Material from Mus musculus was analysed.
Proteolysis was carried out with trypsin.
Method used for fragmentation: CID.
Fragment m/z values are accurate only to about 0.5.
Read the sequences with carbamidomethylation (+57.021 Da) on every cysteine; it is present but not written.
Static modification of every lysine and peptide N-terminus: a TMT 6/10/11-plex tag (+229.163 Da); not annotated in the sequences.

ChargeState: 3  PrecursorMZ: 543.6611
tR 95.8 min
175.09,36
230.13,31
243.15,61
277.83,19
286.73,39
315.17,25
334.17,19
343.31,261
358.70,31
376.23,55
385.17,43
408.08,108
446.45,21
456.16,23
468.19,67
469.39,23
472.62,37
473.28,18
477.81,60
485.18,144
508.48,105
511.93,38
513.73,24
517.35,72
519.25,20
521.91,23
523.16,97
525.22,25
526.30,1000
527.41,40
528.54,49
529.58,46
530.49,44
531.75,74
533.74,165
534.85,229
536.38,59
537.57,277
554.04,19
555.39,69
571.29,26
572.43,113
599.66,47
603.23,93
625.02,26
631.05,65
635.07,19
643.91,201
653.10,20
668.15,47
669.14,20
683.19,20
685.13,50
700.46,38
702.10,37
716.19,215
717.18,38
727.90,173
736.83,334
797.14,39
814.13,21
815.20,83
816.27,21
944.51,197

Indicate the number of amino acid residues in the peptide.
Number of residues: 12.

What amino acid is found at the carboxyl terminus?
Arginine (R)

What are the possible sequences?
LPYLVELSPGRR
Probability: 0.99

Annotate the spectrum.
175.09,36 y1
230.13,31 unassigned
243.15,61 unassigned
277.83,19 unassigned
286.73,39 unassigned
315.17,25 a1
334.17,19 unassigned
343.31,261 y6(2+) or b1
358.70,31 unassigned
376.23,55 unassigned
385.17,43 unassigned
408.08,108 y7(2+) or b5(2+)
446.45,21 unassigned
456.16,23 unassigned
468.19,67 y4-NH3
469.39,23 y4-NH3 isotope
472.62,37 unassigned
473.28,18 unassigned
477.81,60 unassigned
485.18,144 y4
508.48,105 unassigned
511.93,38 unassigned
513.73,24 y9(2+)
517.35,72 unassigned
519.25,20 unassigned
521.91,23 unassigned
523.16,97 unassigned
525.22,25 unassigned
526.30,1000 unassigned
527.41,40 unassigned
528.54,49 unassigned
529.58,46 unassigned
530.49,44 unassigned
531.75,74 unassigned
533.74,165 unassigned
534.85,229 unassigned
536.38,59 unassigned
537.57,277 prec-H2O(3+)
554.04,19 unassigned
555.39,69 unassigned
571.29,26 unassigned
572.43,113 unassigned
599.66,47 unassigned
603.23,93 b3
625.02,26 unassigned
631.05,65 unassigned
635.07,19 unassigned
643.91,201 y11(2+)
653.10,20 unassigned
668.15,47 unassigned
669.14,20 unassigned
683.19,20 unassigned
685.13,50 unassigned
700.46,38 unassigned
702.10,37 unassigned
716.19,215 b4
717.18,38 b4 isotope
727.90,173 b11(2+)
736.83,334 unassigned
797.14,39 unassigned
814.13,21 unassigned
815.20,83 b5
816.27,21 b5 isotope
944.51,197 b6